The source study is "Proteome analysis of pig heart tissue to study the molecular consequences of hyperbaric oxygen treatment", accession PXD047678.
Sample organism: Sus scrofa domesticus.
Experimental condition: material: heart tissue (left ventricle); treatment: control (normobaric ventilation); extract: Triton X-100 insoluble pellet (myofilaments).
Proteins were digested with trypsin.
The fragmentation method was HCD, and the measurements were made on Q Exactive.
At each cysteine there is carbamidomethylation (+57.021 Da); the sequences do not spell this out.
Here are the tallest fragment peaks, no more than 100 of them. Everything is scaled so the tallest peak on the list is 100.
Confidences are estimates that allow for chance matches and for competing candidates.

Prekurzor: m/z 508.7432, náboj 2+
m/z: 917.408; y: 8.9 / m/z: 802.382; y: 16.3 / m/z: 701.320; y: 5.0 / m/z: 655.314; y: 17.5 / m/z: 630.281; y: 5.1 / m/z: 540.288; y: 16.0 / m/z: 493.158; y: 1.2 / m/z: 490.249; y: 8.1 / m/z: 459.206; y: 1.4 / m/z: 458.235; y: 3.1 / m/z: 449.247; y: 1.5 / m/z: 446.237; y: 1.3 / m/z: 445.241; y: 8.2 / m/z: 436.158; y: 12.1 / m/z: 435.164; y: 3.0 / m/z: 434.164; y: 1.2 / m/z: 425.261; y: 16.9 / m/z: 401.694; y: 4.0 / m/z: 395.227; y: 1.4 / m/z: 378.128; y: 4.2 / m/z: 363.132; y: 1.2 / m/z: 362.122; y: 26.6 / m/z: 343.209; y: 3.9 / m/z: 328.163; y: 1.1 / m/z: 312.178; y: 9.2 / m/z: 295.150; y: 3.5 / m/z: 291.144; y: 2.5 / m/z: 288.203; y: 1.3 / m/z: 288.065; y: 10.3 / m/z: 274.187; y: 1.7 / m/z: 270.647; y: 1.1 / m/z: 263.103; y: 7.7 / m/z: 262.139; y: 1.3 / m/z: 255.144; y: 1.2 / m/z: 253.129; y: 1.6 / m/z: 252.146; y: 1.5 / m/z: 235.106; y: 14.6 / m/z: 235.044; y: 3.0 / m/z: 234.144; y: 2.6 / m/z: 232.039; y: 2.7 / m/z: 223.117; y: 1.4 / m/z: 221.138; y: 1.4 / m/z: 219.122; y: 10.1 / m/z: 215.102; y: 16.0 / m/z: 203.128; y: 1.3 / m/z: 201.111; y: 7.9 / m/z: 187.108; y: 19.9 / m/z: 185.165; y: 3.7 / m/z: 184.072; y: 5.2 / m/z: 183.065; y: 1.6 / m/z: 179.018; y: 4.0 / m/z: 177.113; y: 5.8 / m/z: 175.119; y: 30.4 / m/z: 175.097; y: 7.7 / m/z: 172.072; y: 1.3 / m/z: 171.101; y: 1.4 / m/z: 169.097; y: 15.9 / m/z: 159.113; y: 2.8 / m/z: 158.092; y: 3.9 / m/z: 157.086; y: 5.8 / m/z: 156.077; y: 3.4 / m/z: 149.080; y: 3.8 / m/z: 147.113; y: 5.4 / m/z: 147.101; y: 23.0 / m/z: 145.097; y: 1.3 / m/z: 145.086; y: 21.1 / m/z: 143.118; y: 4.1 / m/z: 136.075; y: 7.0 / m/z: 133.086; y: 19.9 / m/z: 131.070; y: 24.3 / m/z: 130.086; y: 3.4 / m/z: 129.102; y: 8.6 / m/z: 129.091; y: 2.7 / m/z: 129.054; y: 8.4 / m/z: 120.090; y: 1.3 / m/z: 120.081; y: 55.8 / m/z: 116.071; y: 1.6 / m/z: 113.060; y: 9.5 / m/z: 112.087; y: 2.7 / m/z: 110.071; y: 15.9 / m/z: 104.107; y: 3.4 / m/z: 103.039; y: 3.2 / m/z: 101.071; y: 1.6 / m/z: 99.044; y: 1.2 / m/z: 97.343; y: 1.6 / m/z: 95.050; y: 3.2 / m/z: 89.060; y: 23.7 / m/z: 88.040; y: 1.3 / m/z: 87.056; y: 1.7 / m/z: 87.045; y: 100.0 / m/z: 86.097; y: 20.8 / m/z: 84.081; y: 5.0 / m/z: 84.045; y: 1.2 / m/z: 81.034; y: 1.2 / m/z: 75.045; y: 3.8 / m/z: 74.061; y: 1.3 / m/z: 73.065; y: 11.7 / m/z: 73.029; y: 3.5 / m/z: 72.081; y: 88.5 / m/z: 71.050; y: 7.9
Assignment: VDFDDIHR, confident
Modified residues: none | Chemical formula: C44H65N13O15 | Calculated mass: 1015.4723 Da | Matched intensity: 40% | Backbone bonds with an ion: 7 of 7
Fragment annotation:
ion	m/z
Imm-V	72.081
Imm-L/I	86.097
Imm-D	88.040
Imm-H	110.071
Imm-R-NH3	112.087
Imm-F	120.081
y1-NH3	158.092
y1	175.119
a2	187.108
b2	215.102
y4++	270.647
y2-NH3	295.150
y2	312.178
y5++	328.163
int. DFD	378.128
y6++	401.694
y3	425.261
y7++	459.206
int. DFDD	493.158
y4	540.288
y5	655.314
y6	802.382
y7	917.408